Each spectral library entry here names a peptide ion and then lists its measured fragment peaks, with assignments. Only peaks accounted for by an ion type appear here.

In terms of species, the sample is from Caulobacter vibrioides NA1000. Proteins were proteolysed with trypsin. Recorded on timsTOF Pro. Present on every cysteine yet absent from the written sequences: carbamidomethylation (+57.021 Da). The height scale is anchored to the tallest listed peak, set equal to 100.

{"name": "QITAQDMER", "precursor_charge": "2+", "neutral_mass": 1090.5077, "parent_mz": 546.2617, "mass_to_charge": [214.155, 315.131, 325.185, 326.169, 366.656, 416.175, 435.203, 550.230, 661.269, 678.288, 732.302, 749.320, 850.371, 899.390, 963.468], "rel": [4, 2, 3, 4, 2, 5, 17, 31, 9, 45, 5, 42, 100, 2, 8], "label": ["a2", "internal-AQD", "b3-H2O", "b3-NH3", "y6-NH3^2", "internal-TAQD", "y3", "y4", "y5-NH3", "y5", "y6-NH3", "y6", "y7", "b8-H2O", "y8"]}
Probability correct: 99%

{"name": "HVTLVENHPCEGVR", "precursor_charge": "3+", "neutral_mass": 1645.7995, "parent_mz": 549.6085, "mass_to_charge": [209.140, 237.135, 331.206, 338.183, 343.159, 359.171, 443.248, 444.157, 451.269, 460.251, 540.736, 590.261, 598.775, 603.260, 620.278, 655.327, 661.364, 679.379, 687.314, 697.332, 700.309, 717.332, 765.424, 775.404, 776.392, 793.421, 836.374, 854.391, 902.484, 930.473, 968.436, 1079.473, 1097.474, 1410.681, 1509.747, 1646.811], "rel": [14, 9, 4, 2, 4, 2, 3, 5, 6, 3, 3, 3, 11, 3, 13, 4, 3, 9, 2, 5, 3, 95, 8, 3, 2, 17, 6, 6, 12, 2, 17, 3, 4, 50, 21, 100], "label": ["a2", "b2", "y3", "b3", "internal-VEN", "y6^2", "internal-TLVE", "internal-PCEG", "b4", "y4", "y9-NH3^2", "y10-NH3^2", "y10^2", "y5-NH3", "y5", "y11^2", "b6-H2O", "b6", "b12^2", "y12-NH3^2", "y6-NH3", "y6", "a7", "b7-H2O", "b7-NH3", "b7", "y7-H2O", "y7", "a8", "b8", "y8", "y9-H2O", "y9", "y12", "y13", "p"]}
Probability correct: 99%

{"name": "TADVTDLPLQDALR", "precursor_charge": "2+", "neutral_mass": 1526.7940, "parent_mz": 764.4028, "mass_to_charge": [288.118, 359.192, 359.240, 387.190, 406.734, 429.237, 431.174, 460.239, 470.225, 474.266, 488.235, 585.251, 602.326, 603.262, 620.852, 688.350, 698.335, 716.347, 812.463, 925.551, 1040.575, 1141.620, 1240.698, 1355.706], "rel": [50, 16, 4, 21, 5, 3, 6, 4, 6, 7, 2, 8, 10, 24, 3, 7, 15, 25, 100, 26, 22, 20, 5, 3], "label": ["b3", "a4", "y3", "b4", "y7^2", "internal-VTDL", "internal-DVTD", "a5", "b5-H2O", "y4", "b5", "b6-H2O", "y5", "b6", "y11^2", "a7", "b7-H2O", "b7", "y7", "y8", "y9", "y10", "y11", "y12"]}
Probability correct: 99%

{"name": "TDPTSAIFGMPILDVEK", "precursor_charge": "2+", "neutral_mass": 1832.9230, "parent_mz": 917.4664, "mass_to_charge": [314.129, 397.171, 415.184, 484.205, 490.254, 555.242, 573.251, 617.327, 668.323, 686.332, 813.466, 833.406, 944.525, 1001.529, 1021.449, 1148.598, 1261.689, 1617.851, 1833.927], "rel": [8, 13, 21, 8, 21, 28, 78, 11, 21, 67, 48, 44, 10, 47, 15, 53, 36, 69, 100], "label": ["b3", "b4-H2O", "b4", "b5-H2O", "y4", "b6-H2O", "b6", "internal-PTSAIF", "b7-H2O", "b7", "y7", "b8", "y8", "y9", "b10", "y10", "y11", "y15", "p"]}
Probability correct: 99%